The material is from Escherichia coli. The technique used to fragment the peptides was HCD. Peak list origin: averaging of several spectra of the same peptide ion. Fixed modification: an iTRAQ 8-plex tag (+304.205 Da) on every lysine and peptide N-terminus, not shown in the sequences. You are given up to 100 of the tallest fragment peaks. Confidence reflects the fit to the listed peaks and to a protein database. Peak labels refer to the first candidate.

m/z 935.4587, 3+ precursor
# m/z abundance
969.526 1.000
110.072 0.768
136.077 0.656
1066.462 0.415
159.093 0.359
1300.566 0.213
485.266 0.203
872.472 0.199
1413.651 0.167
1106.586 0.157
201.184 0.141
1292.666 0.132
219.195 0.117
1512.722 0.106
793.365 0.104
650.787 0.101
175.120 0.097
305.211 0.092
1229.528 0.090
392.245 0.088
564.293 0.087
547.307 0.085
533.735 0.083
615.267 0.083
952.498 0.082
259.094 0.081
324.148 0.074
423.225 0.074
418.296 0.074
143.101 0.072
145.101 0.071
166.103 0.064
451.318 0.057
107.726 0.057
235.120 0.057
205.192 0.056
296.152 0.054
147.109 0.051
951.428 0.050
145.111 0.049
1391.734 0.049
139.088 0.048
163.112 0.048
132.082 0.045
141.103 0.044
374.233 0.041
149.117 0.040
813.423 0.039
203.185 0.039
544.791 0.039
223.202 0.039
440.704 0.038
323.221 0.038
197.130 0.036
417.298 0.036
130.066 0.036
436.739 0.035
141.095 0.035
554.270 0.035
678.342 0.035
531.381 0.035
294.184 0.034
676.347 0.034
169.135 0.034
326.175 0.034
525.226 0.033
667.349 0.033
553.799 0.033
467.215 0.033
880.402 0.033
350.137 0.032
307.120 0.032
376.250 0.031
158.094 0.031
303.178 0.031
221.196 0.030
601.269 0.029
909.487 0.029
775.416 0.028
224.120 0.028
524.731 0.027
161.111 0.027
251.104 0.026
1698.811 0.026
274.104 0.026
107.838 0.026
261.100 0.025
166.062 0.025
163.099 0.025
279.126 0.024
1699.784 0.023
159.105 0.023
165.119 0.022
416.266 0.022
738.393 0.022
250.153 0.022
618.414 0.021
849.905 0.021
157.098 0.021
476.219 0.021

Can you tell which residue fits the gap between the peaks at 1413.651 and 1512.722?
With a residue mass of 99.068, valine (V) matches the gap of 99.071.

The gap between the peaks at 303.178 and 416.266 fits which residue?
Gap of 113.088 observed, consistent with residue mass 113.084 for leucine or isoleucine (L/I).

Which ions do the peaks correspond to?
{"y1": 175.12, "y3": 303.18, "y4": 416.27, "y5": 547.31, "y6": 676.35, "y7": 775.42, "y8": 872.47, "y8²⁺": 436.74, "y9": 969.53, "y9²⁺": 485.27, "y10": 1106.59, "y10²⁺": 553.80, "y11": 1292.67, "y12": 1391.73, "b1": 392.25, "b3": 564.29, "b4": 678.34, "b5": 793.37, "b6": 880.40, "b7": 951.43, "b8": 1066.46, "b9": 1229.53, "b10": 1300.57, "b11": 1413.65, "b12": 1512.72, "b13": 1698.81, "y1-NH3": 158.09, "y9-NH3": 952.50, "y10-H2O²⁺": 544.79, "PV-CO internal": 169.14, "PV internal": 197.13, "HP internal": 235.12, "DSA internal": 274.10, "PPV internal": 294.18, "WH-CO internal": 296.15, "WH internal": 324.15, "PVE internal": 326.18, "ADY internal": 350.14, "PPVE internal": 423.23, "PPVEM internal": 554.27, "PPVEML internal": 667.35, "imm. H": 110.07, "imm. Y": 136.08, "imm. W": 159.09, "cleaved tag": 305.21}

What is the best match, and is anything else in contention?
SGDNDSADYALVWHPPVEMLAGR
Conf.: 99%

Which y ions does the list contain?
y1, y3, y4, y5, y6, y7, y8, y9, y10, y11 and y12.

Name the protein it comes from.
Glyoxylate/hydroxypyruvate reductase A (ghrA, P75913), residues 33 to 55.

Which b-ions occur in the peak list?
b1, b3, b4, b5, b6, b7, b8, b9, b10, b11, b12 and b13.

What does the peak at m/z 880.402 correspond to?
At m/z 880.402 the ion is b6, which denotes the first 6 residues (SGDNDS), charge 1+.